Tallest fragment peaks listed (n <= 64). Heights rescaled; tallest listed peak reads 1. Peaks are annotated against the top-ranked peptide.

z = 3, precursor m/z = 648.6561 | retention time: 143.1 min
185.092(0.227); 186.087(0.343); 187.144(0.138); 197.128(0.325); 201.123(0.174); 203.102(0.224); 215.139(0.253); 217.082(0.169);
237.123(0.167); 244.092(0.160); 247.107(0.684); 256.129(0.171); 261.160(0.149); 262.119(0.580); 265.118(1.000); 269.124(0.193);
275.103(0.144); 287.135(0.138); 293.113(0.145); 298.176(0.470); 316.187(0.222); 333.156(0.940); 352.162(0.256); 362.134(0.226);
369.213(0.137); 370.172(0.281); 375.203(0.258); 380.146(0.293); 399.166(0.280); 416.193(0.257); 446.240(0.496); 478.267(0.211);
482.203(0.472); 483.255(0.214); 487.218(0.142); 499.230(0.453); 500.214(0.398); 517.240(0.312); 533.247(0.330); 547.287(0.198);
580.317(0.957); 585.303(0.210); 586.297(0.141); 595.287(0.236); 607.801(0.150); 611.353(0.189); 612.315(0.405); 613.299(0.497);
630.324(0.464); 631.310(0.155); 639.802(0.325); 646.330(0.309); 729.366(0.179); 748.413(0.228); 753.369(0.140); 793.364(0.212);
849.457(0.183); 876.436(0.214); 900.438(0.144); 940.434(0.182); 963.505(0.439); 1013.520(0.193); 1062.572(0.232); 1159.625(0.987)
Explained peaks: 265.118 (a2); 275.103 (b2-H2O); 293.113 (b2); 362.134 (int YTD-H2O); 380.146 (int YTD); 580.317 (y10 2+); 611.353 (y5); 748.413 (y6); 849.457 (y7); 963.505 (y8); 1062.572 (y9); 1159.625 (y10)
Proposed sequence: EYYTDIPVNTHGFFLK, probability 0.90
Modified residues: none | Molecular formula: C93H130N20O26 | Calculated mass: 1942.9465 Da | Error: -0.0 ppm | Cleavages seen: 7 of 15 | From protein: Uncharacterized protein (CT1773, Q8KBL3) | Organism: Chlorobaculum tepidum | Order taken from the database: E1-Y2, Y3-I6, G12-K16

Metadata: This sample is of Chlorobaculum tepidum TLS origin. Proteolysis: trypsin. Fragmentation by HCD.